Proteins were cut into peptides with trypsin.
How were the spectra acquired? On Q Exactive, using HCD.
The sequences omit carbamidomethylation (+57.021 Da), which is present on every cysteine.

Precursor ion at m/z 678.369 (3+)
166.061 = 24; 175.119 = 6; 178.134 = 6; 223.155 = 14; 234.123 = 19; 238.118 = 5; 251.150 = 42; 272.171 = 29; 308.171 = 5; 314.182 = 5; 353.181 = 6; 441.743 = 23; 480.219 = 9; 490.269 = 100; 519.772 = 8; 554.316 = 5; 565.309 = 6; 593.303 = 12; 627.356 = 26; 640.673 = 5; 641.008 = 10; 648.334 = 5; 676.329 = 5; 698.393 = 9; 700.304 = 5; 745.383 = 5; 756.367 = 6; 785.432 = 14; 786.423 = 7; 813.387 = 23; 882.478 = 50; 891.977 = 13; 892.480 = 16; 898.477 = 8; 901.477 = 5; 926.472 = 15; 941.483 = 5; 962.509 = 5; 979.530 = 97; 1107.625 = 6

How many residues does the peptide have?
A total of 20 residues.

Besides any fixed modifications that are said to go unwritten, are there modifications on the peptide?
Yes, the peptide carries deamidation on N4.

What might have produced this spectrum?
{"IHGN[Deamidated]GLYGLKPPSAPLNAGR": "95%"}

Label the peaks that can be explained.
490.269 y10++; 979.530 y10+; 882.478 y9+; 251.150 b2+; 627.356 y6+; 441.743 y9++; 813.387 b8+; 892.480 b18-H2O++; 926.472 b9+; 223.155 a2+; 785.432 y8+; 891.977 y18++; 593.303 b6+; 641.008 y19+++ 13C; 698.393 y7+; 480.219 b5+; 898.477 a9+; 175.119 y1+; 565.309 a6+; 756.367 b7+; 1107.625 y11+; 353.181 int PPSA; 554.316 y11++; 640.673 y19+++; 962.509 y10-NH3+; 314.182 y6++; 901.477 b18++; 308.171 b3+